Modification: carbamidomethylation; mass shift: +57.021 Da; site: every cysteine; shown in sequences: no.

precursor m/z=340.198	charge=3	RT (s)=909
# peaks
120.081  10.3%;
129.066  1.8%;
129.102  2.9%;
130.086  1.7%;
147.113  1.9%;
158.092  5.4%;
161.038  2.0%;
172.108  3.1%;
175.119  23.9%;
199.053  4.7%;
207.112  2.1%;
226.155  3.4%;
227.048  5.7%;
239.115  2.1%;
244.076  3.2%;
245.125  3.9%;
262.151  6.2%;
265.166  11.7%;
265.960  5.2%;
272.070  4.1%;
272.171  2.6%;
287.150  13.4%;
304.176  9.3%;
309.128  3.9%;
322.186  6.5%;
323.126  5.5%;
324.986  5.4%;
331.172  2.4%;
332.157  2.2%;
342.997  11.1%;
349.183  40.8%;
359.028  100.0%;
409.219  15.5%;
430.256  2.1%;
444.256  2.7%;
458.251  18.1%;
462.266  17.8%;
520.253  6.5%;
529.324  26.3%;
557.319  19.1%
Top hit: FRPGVLSSR [very strong]
Mods: none
Chemical formula: C45H75N15O12
Theoretical neutral mass: 1017.5720 Da
Share of listed intensity explained: 49%
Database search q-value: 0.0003
Protein: Inter-alpha-trypsin inhibitor heavy chain H4 (ITIH4, Q14624)
Protein positions: 660-668
Species: Homo sapiens
Measured neutral mass: 1017.572 Da
Order taken from the database: F1-R2, P3-G4
Ions assigned:
* 120.08 = immonium F
* 158.09 = y1-NH3
* 175.12 = y1
* 245.13 = y2-NH3
* 262.15 = y2
* 287.15 = b2-NH3
* 304.18 = b2
* 331.17 = y3-H2O
* 332.16 = y3-NH3
* 349.18 = y3
* 430.26 = a4
* 444.26 = y4-H2O
* 458.25 = b4
* 462.27 = y4
* 529.32 = a5
* 557.32 = b5

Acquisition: Species of origin: Homo sapiens. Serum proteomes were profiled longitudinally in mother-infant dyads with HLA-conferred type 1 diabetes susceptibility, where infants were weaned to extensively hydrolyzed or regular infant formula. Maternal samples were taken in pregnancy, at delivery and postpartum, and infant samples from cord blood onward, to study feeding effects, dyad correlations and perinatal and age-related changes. Conditions of this sample: material: serum; clinical group: HLA-conferred type 1 diabetes risk; time: time of delivery. Proteolytic enzyme: trypsin. Instrument and fragmentation method: Q Exactive HF, HCD.